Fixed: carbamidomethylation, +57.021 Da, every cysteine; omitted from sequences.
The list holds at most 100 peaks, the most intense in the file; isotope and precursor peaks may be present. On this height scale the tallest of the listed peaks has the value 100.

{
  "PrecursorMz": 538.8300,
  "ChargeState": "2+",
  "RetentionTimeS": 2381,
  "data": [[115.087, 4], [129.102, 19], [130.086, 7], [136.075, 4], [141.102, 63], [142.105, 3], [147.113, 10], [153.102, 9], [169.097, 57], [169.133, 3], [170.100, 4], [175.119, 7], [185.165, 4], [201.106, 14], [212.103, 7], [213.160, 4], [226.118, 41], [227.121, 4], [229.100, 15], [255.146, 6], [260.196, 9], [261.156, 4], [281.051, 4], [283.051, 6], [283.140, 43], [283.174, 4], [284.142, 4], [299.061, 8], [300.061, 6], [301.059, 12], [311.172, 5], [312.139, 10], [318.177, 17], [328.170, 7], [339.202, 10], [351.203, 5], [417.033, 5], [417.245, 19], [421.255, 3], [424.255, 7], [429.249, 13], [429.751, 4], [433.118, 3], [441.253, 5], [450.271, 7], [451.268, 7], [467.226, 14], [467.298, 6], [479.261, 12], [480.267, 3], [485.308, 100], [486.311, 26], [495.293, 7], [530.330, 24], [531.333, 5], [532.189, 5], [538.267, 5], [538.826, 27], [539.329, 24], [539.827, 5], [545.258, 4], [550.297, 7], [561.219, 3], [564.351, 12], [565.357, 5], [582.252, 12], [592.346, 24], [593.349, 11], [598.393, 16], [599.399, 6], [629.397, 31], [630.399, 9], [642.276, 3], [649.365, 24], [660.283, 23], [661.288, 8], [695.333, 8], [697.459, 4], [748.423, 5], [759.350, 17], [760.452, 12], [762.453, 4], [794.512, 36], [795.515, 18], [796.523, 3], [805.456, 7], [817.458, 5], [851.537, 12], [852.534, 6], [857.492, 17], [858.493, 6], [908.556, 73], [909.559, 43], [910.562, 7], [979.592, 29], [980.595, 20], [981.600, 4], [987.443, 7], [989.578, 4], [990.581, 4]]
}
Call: PAGGPVLPQLK
How sure: probable
Lower-ranked matches: none found
Modifications: none; Theoretical neutral mass: 1075.6390 Da; Intensity explained: 64%; Backbone bonds with an ion: 9 of 10; Protein's organism: Homo sapiens; Neutral mass: 1075.645 Da
What each peak is: 147.113 [y(1) +K], 260.196 [y(2) +L], 485.308 [y(4) +PQ], 598.393 [y(5) +L], 697.459 [y(6) +V], 794.512 [y(7) +P], 851.537 [y(8) +G], 908.556 [y(9) +G], 979.592 [y(10) +A], 169.097 [b(2) +PA], 226.118 [b(3) +G], 283.140 [b(4) +G], 479.261 [b(6) +PV], 592.346 [b(7) +L], 817.458 [b(9) +PQ], 129.102 [y(1)-18], 130.086 [y(1)-17], 467.298 [y(4)-18], 141.102 [a(2)], 255.146 [a(4)], 451.268 [a(6)], 564.351 [a(7)], 538.826 [p^2+], 185.165 [int. VL-28], 212.103 [int. GGP], 213.160 [int. VL], 311.172 [int. GGPV], 339.202 [int. LPQ], 142.105 [a(2) M+1], 170.100 [b(2) M+1], 227.121 [b(3) M+1], 284.142 [b(4) M+1], 480.267 [b(6) M+1], 486.311 [y(4) M+1], 539.329 [p^2+ M+1], 539.827 [p^2+ M+2], 565.357 [a(7) M+1], 593.349 [b(7) M+1], 599.399 [y(5) M+1], 795.515 [y(7) M+1], 796.523 [y(7) M+2], 852.534 [y(8) M+1], 909.559 [y(9) M+1], 910.562 [y(9) M+2], 980.595 [y(10) M+1], 981.600 [y(10) M+2]

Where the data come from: Source organism: Homo sapiens. The method of fragmentation was HCD.